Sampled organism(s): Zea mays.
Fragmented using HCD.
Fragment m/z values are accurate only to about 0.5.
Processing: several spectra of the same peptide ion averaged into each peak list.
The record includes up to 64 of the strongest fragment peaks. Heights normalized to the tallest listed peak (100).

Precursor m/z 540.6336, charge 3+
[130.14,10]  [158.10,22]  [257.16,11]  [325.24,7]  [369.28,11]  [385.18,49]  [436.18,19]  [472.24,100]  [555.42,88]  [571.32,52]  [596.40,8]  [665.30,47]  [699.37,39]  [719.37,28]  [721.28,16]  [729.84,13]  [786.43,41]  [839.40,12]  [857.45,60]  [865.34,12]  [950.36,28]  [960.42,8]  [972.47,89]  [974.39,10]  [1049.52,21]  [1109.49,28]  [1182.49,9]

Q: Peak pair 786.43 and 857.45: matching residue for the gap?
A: Measured gap 71.02 versus residue mass 71.04: a match to alanine (A).

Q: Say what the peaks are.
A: 158.10: y1-NH3, 369.28: b4, 385.18: y3, 472.24: y4, 555.42: y11^2, 571.32: y5, 699.37: y7, 786.43: y8, 839.40: y9-H2O, 857.45: y9, 960.42: b11-H2O, 972.47: y10, 1049.52: b12, 1109.49: y11

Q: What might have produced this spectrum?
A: ALALAAHDASGAVSPIR, 99%